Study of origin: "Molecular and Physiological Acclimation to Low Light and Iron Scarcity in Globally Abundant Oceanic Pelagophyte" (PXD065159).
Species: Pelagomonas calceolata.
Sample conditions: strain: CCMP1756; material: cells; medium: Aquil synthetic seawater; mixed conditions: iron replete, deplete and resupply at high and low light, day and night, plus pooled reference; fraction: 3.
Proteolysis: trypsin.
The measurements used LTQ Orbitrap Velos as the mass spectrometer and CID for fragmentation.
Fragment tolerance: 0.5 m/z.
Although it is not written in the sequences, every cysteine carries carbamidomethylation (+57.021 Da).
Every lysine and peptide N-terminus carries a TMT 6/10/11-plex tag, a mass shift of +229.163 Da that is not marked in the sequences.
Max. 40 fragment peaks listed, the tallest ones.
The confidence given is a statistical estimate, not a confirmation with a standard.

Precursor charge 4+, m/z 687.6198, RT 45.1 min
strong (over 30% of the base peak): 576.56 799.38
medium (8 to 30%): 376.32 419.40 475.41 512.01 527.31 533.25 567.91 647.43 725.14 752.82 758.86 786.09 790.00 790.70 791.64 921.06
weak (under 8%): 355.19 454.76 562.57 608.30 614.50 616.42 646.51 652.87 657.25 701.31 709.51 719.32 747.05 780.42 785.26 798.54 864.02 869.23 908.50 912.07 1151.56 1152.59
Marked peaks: 355.19 is b4++ | 376.32 is y1 | 419.40 is b6++ | 454.76 is b7++ | 475.41 is y2 | 512.01 is b8++ | 527.31 is y10-H2O+++ or y10-NH3+++ | 533.25 is y10+++ | 576.56 is b9++ or y3 | 647.43 is y4 | 709.51 is b4 | 780.42 is b5 | 790.00 is y10-H2O++ | 791.64 is b18+++ | 799.38 is y10++ | 869.23 is b12++ | 908.50 is b7 | 1151.56 is b9 | 1152.59 is b9 13C
Candidate peptides:
- HNLDAGANEPMKCGFATVK - near certain, 99%
Monoisotopic mass: 2746.4503 Da; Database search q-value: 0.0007; Order not shown by the fragments: H1-D4, P10-K12, C13-F15, A16-T17